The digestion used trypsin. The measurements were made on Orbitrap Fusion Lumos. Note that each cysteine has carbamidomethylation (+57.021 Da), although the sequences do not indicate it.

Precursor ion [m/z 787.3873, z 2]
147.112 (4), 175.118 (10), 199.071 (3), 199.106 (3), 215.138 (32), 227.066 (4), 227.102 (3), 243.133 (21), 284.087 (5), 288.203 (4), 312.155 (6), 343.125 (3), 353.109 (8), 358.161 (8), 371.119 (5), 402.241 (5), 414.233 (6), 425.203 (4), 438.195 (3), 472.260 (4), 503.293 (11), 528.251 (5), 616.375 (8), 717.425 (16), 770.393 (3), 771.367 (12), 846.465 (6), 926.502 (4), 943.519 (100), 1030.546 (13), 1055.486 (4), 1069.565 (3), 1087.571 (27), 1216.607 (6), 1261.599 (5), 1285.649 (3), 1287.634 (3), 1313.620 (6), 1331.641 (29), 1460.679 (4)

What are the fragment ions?
175.118 y1 +R, 288.203 y2 +L, 402.241 y3 +N, 503.293 y4 +T, 616.375 y5 +L, 717.425 y6 +T, 846.465 y7 +E, 943.519 y8 +P, 472.260 y8++, 1030.546 y9 +S, 1087.571 y10 +G, 1216.607 y11 +E, 1331.641 y12 +S[Formyl], 1460.679 y13 +E, 243.133 b2 +LE, 358.161 b3 +S[Formyl], 926.502 y8-NH3, 1069.565 y10-H2O, 1313.620 y12-H2O, 215.138 a2, 199.106 internal PE-CO, 227.102 internal PE

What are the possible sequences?
LES[Formyl]EGSPETLTNLR (confidence 90%)

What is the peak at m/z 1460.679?
mz=1460.679; ion=y13; description=the last 13 residues (ESEGSPETLTNLR), charge 1+

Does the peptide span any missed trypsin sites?
The peptide contains none.

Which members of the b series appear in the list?
b2 and b3.